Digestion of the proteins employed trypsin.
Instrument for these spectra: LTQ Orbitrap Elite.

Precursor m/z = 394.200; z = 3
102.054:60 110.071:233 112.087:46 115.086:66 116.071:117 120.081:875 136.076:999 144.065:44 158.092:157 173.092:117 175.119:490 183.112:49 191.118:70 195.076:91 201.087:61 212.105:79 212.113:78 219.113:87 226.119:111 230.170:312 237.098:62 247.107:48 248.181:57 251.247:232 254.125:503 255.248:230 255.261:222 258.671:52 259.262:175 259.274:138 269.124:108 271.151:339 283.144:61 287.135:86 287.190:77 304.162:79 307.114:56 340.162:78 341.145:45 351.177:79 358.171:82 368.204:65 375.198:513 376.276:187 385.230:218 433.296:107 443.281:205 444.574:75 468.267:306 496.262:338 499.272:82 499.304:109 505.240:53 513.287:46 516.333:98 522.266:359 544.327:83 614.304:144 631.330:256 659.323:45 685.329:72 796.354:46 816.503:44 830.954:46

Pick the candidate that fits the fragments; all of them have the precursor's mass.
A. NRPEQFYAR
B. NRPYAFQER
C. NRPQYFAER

Select C (NRPQYFAER). b and y ions matched: 3 for A, 4 for B and 9 for C.

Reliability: 0.99
Matched peaks: 102.054 Imm-E | 112.087 Imm-R-NH3 | 120.081 Imm-F | 136.076 Imm-Y | 158.092 y1-NH3 | 173.092 int AE-CO | 175.119 y1 | 191.118 int FA-CO | 201.087 int AE | 219.113 int FA | 226.119 int PQ | 254.125 b2-NH3 | 271.151 b2 | 287.135 y2-NH3 | 304.162 y2 | 351.177 b3-NH3 | 358.171 y3-NH3 | 368.204 b3 | 375.198 y3 | 468.267 a4 | 496.262 b4 | 505.240 y4-NH3 | 522.266 y4 | 631.330 a5 | 659.323 b5 | 685.329 y5